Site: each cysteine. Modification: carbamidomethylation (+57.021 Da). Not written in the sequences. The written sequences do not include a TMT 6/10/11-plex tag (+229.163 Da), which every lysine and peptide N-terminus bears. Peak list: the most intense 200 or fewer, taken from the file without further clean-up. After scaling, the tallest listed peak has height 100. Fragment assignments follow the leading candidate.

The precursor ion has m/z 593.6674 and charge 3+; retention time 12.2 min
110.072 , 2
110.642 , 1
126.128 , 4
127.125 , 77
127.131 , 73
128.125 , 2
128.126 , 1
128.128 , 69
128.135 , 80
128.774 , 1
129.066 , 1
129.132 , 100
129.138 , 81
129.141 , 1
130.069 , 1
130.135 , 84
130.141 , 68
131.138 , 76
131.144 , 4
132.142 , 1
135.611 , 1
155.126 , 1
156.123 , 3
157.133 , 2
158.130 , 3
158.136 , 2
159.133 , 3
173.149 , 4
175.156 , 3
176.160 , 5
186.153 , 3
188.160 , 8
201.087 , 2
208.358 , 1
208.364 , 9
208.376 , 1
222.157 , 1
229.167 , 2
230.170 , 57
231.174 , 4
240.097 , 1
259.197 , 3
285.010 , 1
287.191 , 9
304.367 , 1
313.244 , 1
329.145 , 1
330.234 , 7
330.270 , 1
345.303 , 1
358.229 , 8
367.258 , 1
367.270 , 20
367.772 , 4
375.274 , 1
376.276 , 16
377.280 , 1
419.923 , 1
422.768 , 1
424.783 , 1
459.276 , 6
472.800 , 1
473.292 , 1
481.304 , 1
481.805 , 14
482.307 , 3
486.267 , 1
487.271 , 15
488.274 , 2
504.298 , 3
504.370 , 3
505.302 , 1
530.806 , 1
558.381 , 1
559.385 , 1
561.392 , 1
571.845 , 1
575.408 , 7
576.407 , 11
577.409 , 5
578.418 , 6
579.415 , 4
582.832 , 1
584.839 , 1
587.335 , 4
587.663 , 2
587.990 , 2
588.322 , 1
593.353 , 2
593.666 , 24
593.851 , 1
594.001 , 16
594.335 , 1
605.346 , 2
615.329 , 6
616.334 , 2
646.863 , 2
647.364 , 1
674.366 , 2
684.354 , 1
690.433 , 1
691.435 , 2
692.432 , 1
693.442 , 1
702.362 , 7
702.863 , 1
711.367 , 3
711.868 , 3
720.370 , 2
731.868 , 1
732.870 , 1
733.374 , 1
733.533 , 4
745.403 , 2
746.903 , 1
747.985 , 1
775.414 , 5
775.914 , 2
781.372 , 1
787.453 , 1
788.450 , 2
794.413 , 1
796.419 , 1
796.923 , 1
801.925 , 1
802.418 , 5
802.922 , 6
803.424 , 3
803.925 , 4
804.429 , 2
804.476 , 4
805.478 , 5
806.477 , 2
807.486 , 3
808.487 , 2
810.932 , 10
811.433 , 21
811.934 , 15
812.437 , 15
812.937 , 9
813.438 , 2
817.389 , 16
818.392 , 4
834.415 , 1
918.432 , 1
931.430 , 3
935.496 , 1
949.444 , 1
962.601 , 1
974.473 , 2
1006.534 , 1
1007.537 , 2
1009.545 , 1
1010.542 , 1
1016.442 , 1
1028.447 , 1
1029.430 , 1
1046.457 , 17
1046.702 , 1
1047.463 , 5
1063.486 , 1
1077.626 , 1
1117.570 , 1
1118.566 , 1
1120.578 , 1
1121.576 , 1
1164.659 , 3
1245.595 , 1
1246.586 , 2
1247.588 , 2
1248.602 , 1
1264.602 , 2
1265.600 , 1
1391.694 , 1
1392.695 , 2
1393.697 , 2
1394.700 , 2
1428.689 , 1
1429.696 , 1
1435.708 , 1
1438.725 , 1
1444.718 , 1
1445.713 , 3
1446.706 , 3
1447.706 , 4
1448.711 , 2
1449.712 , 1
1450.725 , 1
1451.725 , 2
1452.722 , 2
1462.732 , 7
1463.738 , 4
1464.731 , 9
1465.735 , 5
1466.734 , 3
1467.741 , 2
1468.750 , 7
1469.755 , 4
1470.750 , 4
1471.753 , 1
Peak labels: y(1) (376.276); y(2) (733.533); y(2)^2+ (367.270); y(3)^2+ (424.783); y(4) (962.601); y(4)^2+ (481.805); y(5) (1077.626); y(6) (1164.659); y(6)^2+ (582.832); y(7)^2+ (646.863); y(9)^2+ (746.903); b(1) (287.191); b(2) (358.229); b(3) (487.271); b(4) (615.329); b(5) (702.362); b(6) (817.389); b(7) (931.430); b(8) (1046.457); y(4)-H2O^2+ (472.800); y(4)-NH3^2+ (473.292); y(5)-NH3^2+ (530.806); b(5)-H2O (684.354); b(8)-H2O (1028.447); b(8)-NH3 (1029.430); a(1) (259.197); a(2) (330.234); a(3) (459.276); a(4) (587.335); a(5) (674.366); precursor-NH3^3+ (587.990); precursor^3+ (593.666); int. AEQ (329.145); whole tag (230.170); reporter (126.128); reporter (127.125); reporter (127.131); reporter (128.125); reporter (128.126); reporter (128.128); reporter (128.135); reporter (129.132); reporter (129.138); reporter (129.141); reporter (130.135); reporter (130.141); reporter (131.138); reporter (131.144); reporter isotope (132.142); whole tag isotope (231.174); y(2)^2+ isotope (367.772); y(1) isotope (377.280); y(4)^2+ isotope (482.307); b(3) isotope (488.274); precursor-NH3^3+ isotope (588.322); precursor^3+ isotope (594.001); precursor^3+ 2nd isotope (594.335); b(4) isotope (616.334); y(7)^2+ isotope (647.364); b(6) isotope (818.392); b(8) isotope (1047.463)
Proposed sequence: GAEQSDNDKK (0.99)
Precursor mass error: +1.4 ppm; Share of listed intensity explained: 73%; Bond coverage: 9 of 9; Source protein: Acyl-CoA-binding domain-containing protein 5 (ACBD5, Q5T8D3); Position in protein: 211-220; Taxon: Homo sapiens; Residues the ladder does not order: none

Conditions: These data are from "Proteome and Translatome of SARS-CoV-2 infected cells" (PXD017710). The biological material was derived from Homo sapiens. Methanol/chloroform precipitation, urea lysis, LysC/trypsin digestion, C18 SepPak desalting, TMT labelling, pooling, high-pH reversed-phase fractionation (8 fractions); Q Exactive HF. Experimental condition: run type: fraction series; material: cells; fraction: 3. Peptides were generated by digestion with trypsin. Run on Q Exactive HF, fragmented with HCD.